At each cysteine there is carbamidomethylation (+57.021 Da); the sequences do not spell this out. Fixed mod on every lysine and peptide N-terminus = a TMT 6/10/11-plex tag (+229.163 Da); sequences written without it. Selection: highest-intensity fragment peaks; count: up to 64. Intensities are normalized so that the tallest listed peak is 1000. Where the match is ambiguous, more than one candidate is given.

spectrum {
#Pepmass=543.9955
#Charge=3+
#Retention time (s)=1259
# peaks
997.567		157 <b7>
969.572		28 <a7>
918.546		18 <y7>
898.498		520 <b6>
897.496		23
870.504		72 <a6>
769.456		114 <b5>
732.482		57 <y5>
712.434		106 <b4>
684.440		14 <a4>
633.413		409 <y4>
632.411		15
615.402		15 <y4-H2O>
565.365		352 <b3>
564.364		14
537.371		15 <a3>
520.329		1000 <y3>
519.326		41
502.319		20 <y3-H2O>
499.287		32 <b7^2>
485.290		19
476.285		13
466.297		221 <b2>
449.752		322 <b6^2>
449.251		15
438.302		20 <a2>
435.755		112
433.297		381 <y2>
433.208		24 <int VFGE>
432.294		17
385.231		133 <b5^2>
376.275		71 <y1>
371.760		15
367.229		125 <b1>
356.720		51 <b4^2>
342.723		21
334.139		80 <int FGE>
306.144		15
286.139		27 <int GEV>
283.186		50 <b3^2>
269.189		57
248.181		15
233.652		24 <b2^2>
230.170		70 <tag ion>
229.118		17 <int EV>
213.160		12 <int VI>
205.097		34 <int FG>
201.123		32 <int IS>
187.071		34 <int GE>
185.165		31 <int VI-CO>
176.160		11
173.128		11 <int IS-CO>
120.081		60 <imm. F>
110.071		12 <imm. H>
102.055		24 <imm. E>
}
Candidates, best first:
1. HVVFGEVISGK (confidence 99%)
Calculated mass: 1628.9656 Da
Precursor mass error: -0.6 ppm
Share of listed intensity explained: 92%
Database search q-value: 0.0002
Protein: peptidylprolyl isomerase (CTHT_0046150, G0S9J9)
Protein positions: 147-157
Neutral mass: 1628.965 Da
Stretches of unproven order: none

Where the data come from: The sample under study is from Thermochaetoides thermophila. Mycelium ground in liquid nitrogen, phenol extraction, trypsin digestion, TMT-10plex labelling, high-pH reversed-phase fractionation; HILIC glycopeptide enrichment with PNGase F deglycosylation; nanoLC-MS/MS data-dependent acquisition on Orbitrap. Sample conditions: strain: CGMCC 3.17990; material: mycelium; medium: CCM medium; time: 3 days growth; temperature: 30, 50 and 55 °C mixed in one TMT set; fraction: 15. The sample was digested using trypsin. For these measurements the instrument was Q Exactive Plus and fragmentation was done by HCD.